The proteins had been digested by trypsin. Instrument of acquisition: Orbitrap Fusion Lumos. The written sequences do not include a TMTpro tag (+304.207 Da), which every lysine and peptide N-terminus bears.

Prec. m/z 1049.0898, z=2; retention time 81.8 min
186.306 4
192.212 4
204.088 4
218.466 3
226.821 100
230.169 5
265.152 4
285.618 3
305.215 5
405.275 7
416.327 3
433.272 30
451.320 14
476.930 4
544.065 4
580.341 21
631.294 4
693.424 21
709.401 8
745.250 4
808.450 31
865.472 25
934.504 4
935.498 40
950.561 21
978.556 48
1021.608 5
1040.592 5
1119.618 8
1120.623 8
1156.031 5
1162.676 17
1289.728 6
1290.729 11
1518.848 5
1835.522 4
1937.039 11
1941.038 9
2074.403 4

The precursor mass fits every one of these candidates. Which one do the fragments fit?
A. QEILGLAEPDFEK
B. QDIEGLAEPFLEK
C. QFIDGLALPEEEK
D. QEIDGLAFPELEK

Option: C; peptide: QFIDGLALPEEEK. b and y ion matches: 2 for A, 2 for B, 12 for C and 2 for D.

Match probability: 99%
Peak identities: cleaved tag = 305.215, a1+ = 405.275, b1+ = 433.272, y1+ = 451.320, b2+ = 580.341, b3+ = 693.424, y3+ = 709.401, b4+ = 808.450, b5+ = 865.472, y5+ = 935.498, a6+ = 950.561, b6+ = 978.556, y7+ = 1119.618, y7+ iso1 = 1120.623, b8+ = 1162.676, y9+ = 1289.728